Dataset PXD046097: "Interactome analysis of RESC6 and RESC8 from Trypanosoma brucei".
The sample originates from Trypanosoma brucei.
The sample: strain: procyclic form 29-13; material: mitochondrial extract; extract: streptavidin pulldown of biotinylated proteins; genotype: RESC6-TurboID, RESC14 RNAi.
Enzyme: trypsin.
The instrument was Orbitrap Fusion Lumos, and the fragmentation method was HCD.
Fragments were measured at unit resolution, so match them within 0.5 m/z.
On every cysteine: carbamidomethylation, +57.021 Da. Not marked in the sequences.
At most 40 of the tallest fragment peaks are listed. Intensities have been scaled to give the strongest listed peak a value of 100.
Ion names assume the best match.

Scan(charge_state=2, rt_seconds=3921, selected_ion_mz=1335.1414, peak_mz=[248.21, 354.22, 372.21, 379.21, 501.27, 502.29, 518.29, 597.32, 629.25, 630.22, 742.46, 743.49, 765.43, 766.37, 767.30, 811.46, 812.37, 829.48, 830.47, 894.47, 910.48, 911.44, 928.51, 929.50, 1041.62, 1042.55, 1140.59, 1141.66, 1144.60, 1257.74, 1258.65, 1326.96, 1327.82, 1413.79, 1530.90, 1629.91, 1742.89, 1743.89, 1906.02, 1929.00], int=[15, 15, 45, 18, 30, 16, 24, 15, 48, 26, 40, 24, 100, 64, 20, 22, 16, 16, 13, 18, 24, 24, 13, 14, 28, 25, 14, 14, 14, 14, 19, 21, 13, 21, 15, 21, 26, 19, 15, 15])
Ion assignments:
y2	248.21
b3-H2O	354.22
b3	372.21
y3	379.21
b4	501.27
y5	597.32
b5	629.25
b5 13C	630.22
b6	742.46
b6 13C	743.49
y7	765.43
y7 13C	766.37
b7-H2O	811.46
b7	829.48
y8	894.47
b8-H2O	910.48
b8-NH3	911.44
b8	928.51
y9	1041.62
y10	1140.59
b10	1144.60
b11	1257.74
prec-NH3++	1326.96
Sequences that fit:
#1 AYHEQLSVSEISNAVFEPASMMTK (0.99)
Modified residues: none
Theoretical neutral mass: 2668.2513 Da
Precursor error: +6.4 ppm
Bond coverage: 15 of 23
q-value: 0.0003
From protein: Tubulin alpha chain (TB927.1.2340, Q4GYY5)
Position in protein: 281-304
Taxon: Trypanosoma brucei